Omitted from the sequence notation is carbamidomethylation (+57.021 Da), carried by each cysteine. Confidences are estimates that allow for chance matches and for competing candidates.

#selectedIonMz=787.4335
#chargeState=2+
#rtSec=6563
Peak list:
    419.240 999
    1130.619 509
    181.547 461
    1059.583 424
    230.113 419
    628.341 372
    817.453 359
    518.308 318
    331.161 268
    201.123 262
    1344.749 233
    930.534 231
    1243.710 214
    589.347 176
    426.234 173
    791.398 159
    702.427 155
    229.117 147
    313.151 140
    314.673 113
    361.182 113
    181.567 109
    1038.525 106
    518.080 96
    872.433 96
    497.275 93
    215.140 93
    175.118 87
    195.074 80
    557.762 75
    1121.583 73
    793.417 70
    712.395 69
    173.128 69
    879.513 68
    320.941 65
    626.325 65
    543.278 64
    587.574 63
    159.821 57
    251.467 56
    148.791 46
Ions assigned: 175.118: y1 | 419.240: y3 | 518.308: y4 | 589.347: y5 | 702.427: y6 | 817.453: y7 | 930.534: y8 | 1059.583: y9 | 1130.619: y10 | 1243.710: y11 | 1344.749: y12 | 230.113: b2 | 331.161: b3 | 872.433: b8 | 313.151: b3-H2O | 426.234: b4-H2O | 497.275: b5-H2O | 201.123: int. LD-CO | 215.140: int. TL | 229.117: int. LD
Likeliest peptide: TQTLAELDLAVPFR, 0.99
PTMs: none; Formula: C71H116N18O22; Calculated mass: 1572.8512 Da; Precursor mass error: +0.8 ppm; Bond coverage: 11 of 13; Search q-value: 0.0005; Taxon: Mus musculus; Measured neutral mass: 1572.852 Da; Cleavage: one end was not made by the enzyme; Order not fixed by the main ion series: T1-Q2, P12-F13

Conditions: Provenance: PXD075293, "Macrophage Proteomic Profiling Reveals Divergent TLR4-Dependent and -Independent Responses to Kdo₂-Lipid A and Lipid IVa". Sample from Mus musculus. Immortalized mouse bone-marrow-derived macrophages were stimulated with hexa-acylated Kdo2-lipid A or tetra-acylated lipid IVa extracellularly, by transfection, or by Pam3CSK4 priming followed by transfection (non-canonical inflammasome stimulation), and profiled by label-free proteomics. These runs are a pilot comparing acyloxyacyl hydrolase (AOAH) knockout and wild-type macrophages under double stimulation with Kdo2-lipid A. Recorded for this sample: strain: immortalized bone-marrow-derived macrophages (iBMDM); material: cells; genotype: wild type; treatment: Pam3CSK4 priming then transfected Kdo2-lipid A (double stimulation); time: 6 h priming then 24 h transfection. The protein sample was treated with trypsin for digestion. Measured on LTQ Orbitrap Elite (HCD).